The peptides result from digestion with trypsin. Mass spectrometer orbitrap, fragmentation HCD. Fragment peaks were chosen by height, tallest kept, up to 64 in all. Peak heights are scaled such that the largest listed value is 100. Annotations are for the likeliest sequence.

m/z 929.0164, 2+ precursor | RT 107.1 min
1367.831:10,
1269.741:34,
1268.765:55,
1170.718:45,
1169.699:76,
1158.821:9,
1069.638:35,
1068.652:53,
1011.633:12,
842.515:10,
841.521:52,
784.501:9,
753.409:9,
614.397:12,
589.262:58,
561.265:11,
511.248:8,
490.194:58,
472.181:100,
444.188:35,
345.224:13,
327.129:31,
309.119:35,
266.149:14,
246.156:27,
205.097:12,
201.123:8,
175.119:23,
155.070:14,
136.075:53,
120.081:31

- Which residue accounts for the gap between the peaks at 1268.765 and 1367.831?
  The residue mass of valine (V) is 99.068, which matches the gap of 99.066.

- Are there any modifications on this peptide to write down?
  Reportable modification: yes; cyclisation to pyroglutamate on the N-terminus.

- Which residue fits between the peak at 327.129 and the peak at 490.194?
  The residue mass of tyrosine (Y) is 163.063, which matches the gap of 163.065.

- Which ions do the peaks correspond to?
  Y immonium = 136.075; y1 = 175.119; int. VT = 201.123; y2 = 246.156; b4-H2O = 309.119; b4 = 327.129; y3 = 345.224; b5-H2O = 472.181; b5 = 490.194; a6 = 561.265; b6 = 589.262; y6 = 614.397; y8 = 784.501; y9 = 841.521; y11 = 1011.633; y12 = 1068.652; y13 = 1169.699; y14 = 1268.765; y15 = 1367.831

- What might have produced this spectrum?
  1) (pyro)-QGASYVVTGGLGGLGLVVAR - secure, 99%